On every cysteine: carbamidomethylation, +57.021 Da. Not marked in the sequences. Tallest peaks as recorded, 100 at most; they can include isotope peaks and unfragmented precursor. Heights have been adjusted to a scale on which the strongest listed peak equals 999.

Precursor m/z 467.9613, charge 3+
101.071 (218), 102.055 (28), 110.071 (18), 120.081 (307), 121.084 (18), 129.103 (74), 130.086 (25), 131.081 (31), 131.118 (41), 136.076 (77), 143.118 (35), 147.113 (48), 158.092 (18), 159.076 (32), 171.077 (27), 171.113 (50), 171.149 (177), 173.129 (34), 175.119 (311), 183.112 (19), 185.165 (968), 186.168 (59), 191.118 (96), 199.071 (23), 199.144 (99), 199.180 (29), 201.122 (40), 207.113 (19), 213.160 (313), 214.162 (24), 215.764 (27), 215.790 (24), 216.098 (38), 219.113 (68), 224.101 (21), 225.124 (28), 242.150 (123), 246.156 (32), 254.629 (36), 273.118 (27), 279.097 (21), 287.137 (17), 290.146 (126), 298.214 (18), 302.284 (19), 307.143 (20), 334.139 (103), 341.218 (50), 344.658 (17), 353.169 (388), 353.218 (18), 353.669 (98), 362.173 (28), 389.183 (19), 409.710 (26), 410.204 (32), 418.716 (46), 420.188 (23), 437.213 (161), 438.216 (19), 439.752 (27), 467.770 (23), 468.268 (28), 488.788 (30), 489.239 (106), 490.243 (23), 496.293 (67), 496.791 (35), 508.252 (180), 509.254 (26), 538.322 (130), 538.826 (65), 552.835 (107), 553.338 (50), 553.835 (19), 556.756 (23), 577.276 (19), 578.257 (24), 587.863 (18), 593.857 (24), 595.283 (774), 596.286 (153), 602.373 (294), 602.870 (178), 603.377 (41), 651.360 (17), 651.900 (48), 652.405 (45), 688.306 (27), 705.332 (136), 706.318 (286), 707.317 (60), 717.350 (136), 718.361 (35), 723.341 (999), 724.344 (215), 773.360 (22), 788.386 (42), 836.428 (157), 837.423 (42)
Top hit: VVVLLAGRYAGRK (0.90)
Elemental formula: C64H112N20O15
Precursor error: +0.3 ppm
Bond coverage: 6 of 12
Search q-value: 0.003
Protein match: 60S ribosomal protein L27 (Esi_0016_0132, D7FLL5)
Organism: Ectocarpus siliculosus
Order not fixed by the main ion series: A6-R12
Peak labels: 129.103 (y1-H2O), 130.086 (y1-NH3), 136.076 (immonium Y), 147.113 (y1), 171.149 (a2), 199.144 (b2), 298.214 (b3), 439.752 (y8++), 496.293 (y9++), 496.791 (y9++ iso1), 552.835 (y10++), 553.338 (y10++ iso1), 553.835 (y10++ iso2), 593.857 (y11-NH3++), 602.373 (y11++), 602.870 (y11++ iso1), 603.377 (y11++ iso2), 651.900 (y12++), 652.405 (y12++ iso1)
Probably co-isolated: VLQSAFDR, 2+, precursor 468.25. Ions: 175.119 (y1), 213.160 (b2), 290.146 (y2), 341.218 (b3), 437.213 (y3), 508.252 (y4), 595.283 (y5), 723.341 (y6), 836.428 (y7)

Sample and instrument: organism=Ectocarpus siliculosus. The sample: strain: Ec32; material: histones from isolated nuclei; extract: acid-extracted histones, SDS-PAGE gel band, protease digest. Protein digestion was performed with trypsin. Acquired on Q Exactive HF-X with HCD.